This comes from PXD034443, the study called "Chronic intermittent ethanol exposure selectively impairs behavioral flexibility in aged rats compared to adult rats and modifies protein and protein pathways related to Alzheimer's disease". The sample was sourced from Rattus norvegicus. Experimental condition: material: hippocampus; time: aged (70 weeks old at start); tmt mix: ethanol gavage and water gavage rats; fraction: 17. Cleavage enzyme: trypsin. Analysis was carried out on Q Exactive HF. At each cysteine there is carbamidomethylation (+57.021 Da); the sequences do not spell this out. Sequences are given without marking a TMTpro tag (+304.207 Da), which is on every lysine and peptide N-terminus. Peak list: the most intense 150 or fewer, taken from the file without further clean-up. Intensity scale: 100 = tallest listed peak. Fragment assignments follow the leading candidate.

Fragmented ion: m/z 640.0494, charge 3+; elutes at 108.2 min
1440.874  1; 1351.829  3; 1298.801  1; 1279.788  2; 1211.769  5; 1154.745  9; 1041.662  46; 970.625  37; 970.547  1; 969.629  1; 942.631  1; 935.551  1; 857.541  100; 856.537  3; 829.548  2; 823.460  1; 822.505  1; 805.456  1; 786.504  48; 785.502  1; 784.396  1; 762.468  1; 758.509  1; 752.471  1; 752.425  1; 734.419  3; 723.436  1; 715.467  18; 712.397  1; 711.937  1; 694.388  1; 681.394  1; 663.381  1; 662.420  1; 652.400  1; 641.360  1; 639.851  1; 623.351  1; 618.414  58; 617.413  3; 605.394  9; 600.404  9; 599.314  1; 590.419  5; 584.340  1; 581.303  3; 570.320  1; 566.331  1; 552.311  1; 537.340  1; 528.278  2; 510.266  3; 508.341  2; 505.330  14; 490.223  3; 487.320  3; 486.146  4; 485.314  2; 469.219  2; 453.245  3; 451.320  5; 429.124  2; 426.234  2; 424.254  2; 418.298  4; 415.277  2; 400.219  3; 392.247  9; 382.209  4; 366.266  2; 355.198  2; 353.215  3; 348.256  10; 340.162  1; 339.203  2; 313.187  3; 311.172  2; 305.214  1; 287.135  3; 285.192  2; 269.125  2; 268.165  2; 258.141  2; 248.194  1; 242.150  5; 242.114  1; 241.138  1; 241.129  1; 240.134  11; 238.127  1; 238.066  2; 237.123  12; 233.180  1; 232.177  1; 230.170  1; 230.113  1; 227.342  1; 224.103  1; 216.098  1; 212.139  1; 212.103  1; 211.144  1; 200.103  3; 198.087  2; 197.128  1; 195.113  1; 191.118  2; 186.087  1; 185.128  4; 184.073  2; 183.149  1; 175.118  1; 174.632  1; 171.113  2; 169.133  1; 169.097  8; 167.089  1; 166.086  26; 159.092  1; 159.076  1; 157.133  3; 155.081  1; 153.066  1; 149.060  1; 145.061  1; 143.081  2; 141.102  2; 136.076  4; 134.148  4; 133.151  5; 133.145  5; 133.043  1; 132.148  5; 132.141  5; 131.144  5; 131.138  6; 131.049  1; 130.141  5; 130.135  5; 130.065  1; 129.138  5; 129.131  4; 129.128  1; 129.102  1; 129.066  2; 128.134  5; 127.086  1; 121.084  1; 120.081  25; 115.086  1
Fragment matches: int(AA-CO) (115.086); imm(F) (120.081); imm(F) M+1 (121.084); reporter ion (128.134); int(GA) (129.066); reporter ion (129.128); reporter ion (129.131); reporter ion (129.138); reporter ion (130.135); reporter ion (130.141); reporter ion (131.138); reporter ion (131.144); reporter ion (132.141); reporter ion (132.148); reporter ion (133.145); reporter ion (133.151); reporter ion (134.148); int(PA-CO) (141.102); int(AA) (143.081); int(GS) (145.061); int(AL-CO) (157.133); int(SA) (159.076); y1 (166.086); y1 M+1 (167.089); int(PA) (169.097); int(LG) (171.113); int(IP-CO) (183.149); int(AL) (185.128); int(GSA-H2O) (198.087); int(GAA) (200.103); int(IP) (211.144); int(SAA-H2O) (212.103); int(GSA) (216.098); int(SAA) (230.113); y2 (237.123); y2 M+1 (238.127); int(PAA) (240.134); int(PAA) M+1 (241.138); int(ALG) (242.150); int(GSAA) (287.135); cleaved tag (305.214); int(AALG) (313.187); int(IPAA) (353.215); b1 (418.298); int(PAALA) (424.254); b2-H2O (487.320); b2 (505.330); int(PAALAL) (537.340); a3 (590.419); b3-H2O (600.404); b3 (618.414); b4 (715.467); a5 (758.509); b5 (786.504); a6 (829.548); b6 (857.541); a7 (942.631); b7 (970.625); b8 (1041.662); b9 (1154.745); b10 (1211.769); b11 (1298.801); b12-H2O (1351.829); b13 (1440.874)
Proposed peptides:
- LSIPAALALGSAALGAAF [99%]
Modifications: only the fixed ones; Elemental formula: C83[13C]7H149N19[15N]2O24; Matched intensity: 80%; Cleavages seen: 14 of 17; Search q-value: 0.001; Measured neutral mass: 1917.126 Da